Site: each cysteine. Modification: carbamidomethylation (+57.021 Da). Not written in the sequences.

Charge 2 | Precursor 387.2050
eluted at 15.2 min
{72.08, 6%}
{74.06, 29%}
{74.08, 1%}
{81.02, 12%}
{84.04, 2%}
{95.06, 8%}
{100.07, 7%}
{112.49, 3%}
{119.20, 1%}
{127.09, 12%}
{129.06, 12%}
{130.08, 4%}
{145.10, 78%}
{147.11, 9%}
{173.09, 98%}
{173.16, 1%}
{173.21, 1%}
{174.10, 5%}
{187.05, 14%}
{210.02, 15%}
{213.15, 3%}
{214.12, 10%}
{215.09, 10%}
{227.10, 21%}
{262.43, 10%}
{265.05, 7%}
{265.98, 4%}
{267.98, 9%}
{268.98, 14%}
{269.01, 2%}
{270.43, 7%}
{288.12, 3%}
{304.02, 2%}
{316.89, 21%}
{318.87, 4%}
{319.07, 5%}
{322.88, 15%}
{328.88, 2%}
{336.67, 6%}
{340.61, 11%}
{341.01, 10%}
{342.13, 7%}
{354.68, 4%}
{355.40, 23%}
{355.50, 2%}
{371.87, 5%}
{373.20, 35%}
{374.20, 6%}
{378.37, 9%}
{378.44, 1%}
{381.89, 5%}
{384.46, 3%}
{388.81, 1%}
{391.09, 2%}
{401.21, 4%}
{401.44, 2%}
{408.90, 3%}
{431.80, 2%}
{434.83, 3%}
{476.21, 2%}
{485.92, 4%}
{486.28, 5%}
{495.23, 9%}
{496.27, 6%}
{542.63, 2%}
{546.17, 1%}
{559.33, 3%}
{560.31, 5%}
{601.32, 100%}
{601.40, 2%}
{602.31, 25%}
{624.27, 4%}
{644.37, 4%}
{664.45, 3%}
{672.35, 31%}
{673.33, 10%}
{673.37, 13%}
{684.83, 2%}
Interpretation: TADIPEK
Reliability: 0.90
Not ruled out: none
PTMs: none | Chemical formula: C33H56N8O13 | Backbone bonds with an ion: 5 of 6 | Protein match: Alkylhydroperoxidase (HFX_1239, I3R3Z2) | Taxon: Haloferax mediterranei | Neutral mass: 772.395 Da
Fragment ions: 601.32 is y5, 173.09 is b2, 145.10 is a2, 373.20 is y3, 672.35 is y6, 74.06 is a1, 227.10 is internal-PE, 147.11 is y1, 336.67 is y6(2+), 486.28 is y4, 401.21 is b4, 288.12 is b3

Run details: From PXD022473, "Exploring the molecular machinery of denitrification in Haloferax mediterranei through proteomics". organism=Haloferax mediterranei ATCC 33500. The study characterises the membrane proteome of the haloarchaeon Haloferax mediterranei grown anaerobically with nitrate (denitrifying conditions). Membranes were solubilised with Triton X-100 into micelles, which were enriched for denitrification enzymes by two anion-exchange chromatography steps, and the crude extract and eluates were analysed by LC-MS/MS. Sample details: strain: R-4 (ATCC 33500); material: membrane fraction (detergent micelles); genotype: wild type; treatment: anaerobic with 50 mM nitrate (denitrifying); time: 6 days anaerobic incubation; medium: 20% salt water with 0.5% yeast extract; extract: Triton X-100 solubilised membrane proteins; method: reversed-phase peptide LC, positive ESI QTOF, Auto MS/MS. Enzymatic digestion was performed using trypsin. Peptides were fragmented with CID.